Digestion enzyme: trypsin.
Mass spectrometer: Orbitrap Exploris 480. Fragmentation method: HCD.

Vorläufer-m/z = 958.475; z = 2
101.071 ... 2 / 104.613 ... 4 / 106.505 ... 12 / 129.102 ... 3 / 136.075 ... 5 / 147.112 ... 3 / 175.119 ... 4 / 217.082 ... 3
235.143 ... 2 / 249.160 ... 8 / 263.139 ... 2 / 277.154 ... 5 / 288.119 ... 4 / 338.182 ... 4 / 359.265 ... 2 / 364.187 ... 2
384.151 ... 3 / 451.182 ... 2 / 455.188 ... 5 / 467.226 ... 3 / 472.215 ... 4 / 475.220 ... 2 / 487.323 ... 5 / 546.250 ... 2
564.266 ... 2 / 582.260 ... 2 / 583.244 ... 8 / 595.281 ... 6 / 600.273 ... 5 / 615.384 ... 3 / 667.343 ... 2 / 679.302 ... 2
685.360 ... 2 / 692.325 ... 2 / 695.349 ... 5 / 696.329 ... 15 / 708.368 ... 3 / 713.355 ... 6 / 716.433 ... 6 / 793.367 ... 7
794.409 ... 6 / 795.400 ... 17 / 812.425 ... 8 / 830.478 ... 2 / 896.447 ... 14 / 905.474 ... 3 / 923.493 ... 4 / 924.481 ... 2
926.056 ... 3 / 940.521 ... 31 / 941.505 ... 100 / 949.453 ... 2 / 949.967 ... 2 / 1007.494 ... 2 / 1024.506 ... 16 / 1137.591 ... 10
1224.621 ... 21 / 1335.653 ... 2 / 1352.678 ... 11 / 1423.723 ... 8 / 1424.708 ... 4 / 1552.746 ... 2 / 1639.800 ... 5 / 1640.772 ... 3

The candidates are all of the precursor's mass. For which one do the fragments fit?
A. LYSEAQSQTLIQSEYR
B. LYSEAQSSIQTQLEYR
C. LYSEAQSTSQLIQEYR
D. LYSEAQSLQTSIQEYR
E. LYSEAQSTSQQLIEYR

D. Matched b and y ions per candidate: 14 for A, 14 for B, 15 for C, 18 for D and 13 for E.

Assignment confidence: confident
Fragment matches: 175.119 = y1+, 338.182 = y2+, 467.226 = y3+, 595.281 = y4+, 708.368 = y5+, 795.400 = y6+, 896.447 = y7+, 1024.506 = y8+, 1137.591 = y9+, 1224.621 = y10+, 1352.678 = y11+, 1423.723 = y12+, 1552.746 = y13+, 1639.800 = y14+, 277.154 = b2+, 364.187 = b3+, 564.266 = b5+, 692.325 = b6+, 1335.653 = y11-NH3+, 475.220 = b4-H2O+, 546.250 = b5-H2O+, 249.160 = a2+, 949.967 = precursor-NH3++, 288.119 = internal-SEA, 451.182 = internal-YSEA, 101.071 = immonium Q, 136.075 = immonium Y